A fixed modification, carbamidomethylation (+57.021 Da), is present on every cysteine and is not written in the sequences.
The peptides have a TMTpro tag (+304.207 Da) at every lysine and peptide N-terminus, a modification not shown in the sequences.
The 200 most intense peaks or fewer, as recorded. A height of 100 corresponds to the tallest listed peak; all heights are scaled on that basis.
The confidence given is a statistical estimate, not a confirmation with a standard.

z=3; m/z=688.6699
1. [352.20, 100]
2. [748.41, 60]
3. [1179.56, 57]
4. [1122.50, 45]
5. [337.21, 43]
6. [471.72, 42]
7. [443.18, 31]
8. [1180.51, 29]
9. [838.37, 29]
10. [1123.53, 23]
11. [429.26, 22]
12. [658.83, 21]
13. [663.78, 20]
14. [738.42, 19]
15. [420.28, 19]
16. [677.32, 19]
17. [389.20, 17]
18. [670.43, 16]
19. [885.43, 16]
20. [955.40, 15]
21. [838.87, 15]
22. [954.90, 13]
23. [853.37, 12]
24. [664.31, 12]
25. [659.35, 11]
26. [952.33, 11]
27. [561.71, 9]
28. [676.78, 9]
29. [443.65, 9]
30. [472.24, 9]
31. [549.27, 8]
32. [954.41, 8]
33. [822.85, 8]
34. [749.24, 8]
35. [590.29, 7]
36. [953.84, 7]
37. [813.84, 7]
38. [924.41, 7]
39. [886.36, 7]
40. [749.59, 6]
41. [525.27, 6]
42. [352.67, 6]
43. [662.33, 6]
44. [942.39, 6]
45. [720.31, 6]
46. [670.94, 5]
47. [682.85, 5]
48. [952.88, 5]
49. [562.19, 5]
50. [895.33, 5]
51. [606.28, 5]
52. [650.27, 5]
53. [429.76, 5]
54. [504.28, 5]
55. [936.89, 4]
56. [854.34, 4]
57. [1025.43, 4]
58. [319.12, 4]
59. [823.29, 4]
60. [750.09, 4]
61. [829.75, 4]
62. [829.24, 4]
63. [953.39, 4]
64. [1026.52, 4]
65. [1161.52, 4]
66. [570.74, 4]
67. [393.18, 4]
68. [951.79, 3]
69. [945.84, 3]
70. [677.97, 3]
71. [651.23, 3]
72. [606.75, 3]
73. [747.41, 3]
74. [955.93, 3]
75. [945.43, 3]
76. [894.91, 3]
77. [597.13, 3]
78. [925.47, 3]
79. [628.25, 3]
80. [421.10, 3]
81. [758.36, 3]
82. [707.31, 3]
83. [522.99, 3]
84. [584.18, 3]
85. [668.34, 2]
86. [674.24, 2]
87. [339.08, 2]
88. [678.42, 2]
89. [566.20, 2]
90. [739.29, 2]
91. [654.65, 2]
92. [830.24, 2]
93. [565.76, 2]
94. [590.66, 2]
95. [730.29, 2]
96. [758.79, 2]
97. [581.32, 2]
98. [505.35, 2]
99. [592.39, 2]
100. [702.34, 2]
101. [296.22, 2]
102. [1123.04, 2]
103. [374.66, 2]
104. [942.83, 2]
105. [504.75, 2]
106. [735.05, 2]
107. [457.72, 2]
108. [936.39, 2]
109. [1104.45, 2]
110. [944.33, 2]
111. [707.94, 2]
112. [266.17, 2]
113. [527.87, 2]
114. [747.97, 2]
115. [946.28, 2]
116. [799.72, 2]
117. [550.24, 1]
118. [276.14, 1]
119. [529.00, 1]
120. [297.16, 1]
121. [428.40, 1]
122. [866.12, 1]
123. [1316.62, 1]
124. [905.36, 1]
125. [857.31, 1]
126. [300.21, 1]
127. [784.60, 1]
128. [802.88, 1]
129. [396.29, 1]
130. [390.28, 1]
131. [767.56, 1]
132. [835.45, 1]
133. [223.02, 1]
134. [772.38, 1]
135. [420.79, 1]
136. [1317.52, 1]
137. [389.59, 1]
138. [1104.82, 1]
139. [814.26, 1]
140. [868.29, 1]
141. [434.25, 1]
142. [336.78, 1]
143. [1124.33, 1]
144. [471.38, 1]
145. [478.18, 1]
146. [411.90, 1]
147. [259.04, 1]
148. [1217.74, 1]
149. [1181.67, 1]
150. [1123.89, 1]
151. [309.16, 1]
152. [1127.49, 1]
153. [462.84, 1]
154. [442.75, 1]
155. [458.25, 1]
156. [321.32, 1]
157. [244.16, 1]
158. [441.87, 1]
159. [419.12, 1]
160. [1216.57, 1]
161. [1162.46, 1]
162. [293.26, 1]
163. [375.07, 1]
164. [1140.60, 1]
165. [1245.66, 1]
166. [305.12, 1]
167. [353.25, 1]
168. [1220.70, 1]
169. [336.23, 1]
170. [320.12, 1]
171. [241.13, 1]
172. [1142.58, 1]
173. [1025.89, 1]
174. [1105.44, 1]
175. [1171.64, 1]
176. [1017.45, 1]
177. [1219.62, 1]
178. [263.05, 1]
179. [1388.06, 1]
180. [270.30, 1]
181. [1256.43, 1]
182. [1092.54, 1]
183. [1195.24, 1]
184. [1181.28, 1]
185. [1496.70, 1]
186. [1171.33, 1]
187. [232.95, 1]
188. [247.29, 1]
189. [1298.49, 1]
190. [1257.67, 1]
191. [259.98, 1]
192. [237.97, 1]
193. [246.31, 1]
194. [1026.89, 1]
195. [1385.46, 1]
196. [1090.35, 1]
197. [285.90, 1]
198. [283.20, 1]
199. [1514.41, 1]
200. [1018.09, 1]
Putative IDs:
* DEQAHGPTADSFDITR 99%
Formula: C81[13C]7H135N23[15N]2O32; Calculated monoisotopic mass: 2062.9881 Da; Share of listed intensity explained: 47%; Cleavages seen: 15 of 15; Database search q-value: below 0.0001; From protein: Putative cytochrome P450 hydroxylase (KY5_3596, A0A291QAY8); Protein positions: 318-333; Precursor neutral mass: 2062.988 Da; Stretches of unproven order: none
Assignments: 389.20 [y3], 420.28 [b1], 443.18 [b5²⁺], 471.72 [b6²⁺], 504.28 [y4], 549.27 [b2], 550.24 [b2 iso1], 561.71 [y10²⁺ or b8-H2O²⁺], 570.74 [b8²⁺], 590.29 [y11²⁺], 606.28 [b9²⁺], 658.83 [y12²⁺], 663.78 [b10²⁺], 677.32 [b3], 707.31 [b11²⁺], 738.42 [y6], 739.29 [y6 iso1], 748.41 [b4], 749.24 [b4 iso1], 758.36 [y14²⁺], 822.85 [y15²⁺], 838.37 [b13²⁺], 853.37 [y7], 854.34 [y7 iso1], 885.43 [b5], 886.36 [b5 iso1], 894.91 [b14²⁺], 942.39 [b6], 945.43 [b15²⁺], 1025.43 [y9], 1122.50 [y10], 1161.52 [y11-H2O], 1162.46 [y11-H2O iso1], 1179.56 [y11], 1180.51 [y11 iso1]

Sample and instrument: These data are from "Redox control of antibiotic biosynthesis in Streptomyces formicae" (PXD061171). The sample material stems from Streptomyces formicae. Proteolysis was carried out with trypsin. Fragmentation was carried out by CID, with Orbitrap Eclipse as the instrument. Fragment masses are of low resolution, good to about 0.5 m/z.